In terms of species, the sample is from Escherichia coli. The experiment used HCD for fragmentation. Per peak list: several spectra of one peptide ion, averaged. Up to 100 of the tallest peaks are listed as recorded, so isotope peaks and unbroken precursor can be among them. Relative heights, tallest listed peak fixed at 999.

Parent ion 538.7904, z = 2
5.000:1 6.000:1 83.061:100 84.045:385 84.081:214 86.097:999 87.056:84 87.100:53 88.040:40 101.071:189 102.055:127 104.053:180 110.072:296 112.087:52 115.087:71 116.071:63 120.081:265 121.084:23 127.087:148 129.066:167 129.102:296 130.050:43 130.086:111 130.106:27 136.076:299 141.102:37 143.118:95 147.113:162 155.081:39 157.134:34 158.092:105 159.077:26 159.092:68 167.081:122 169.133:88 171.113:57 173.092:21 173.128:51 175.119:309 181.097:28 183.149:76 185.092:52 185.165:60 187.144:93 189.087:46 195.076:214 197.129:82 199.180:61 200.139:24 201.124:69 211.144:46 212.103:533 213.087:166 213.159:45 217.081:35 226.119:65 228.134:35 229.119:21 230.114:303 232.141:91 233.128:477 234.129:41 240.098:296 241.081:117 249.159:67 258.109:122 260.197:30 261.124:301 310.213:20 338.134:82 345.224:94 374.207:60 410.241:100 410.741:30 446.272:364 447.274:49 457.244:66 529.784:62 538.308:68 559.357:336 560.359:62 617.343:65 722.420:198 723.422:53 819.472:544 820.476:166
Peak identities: imm. E-H2O (84.05), imm. L/I (86.10), imm. L/I+i (87.10), a1 (101.07), imm. E (102.06), imm. R-NH3 (112.09), imm. Y (136.08), internal LG-CO (143.12), y1-NH3 (158.09), internal LG (171.11), y1 (175.12), a2 (230.11), y2 (232.14), internal PY-CO (233.13), internal PY-CO+i (234.13), b2-H2O (240.10), b2-NH3 (241.08), b2 (258.11), internal PY (261.12), b3-NH3 (338.13), y3 (345.22), internal PYI (374.21), y7²⁺ (410.24), y7²⁺+i (410.74), y4 (446.27), y4+i (447.27), p-H2O²⁺ (529.78), y5 (559.36), y5+i (560.36), y6 (722.42), y6+i (723.42), y7 (819.47), y7+i (820.48)
Leading candidate: QEPYITLGR (near certain)
Molecular formula: C48H77N13O15 | Calculated monoisotopic mass: 1075.5662 Da | Cleavages seen: 7 of 8 | Order not fixed by the main ion series: Q1-E2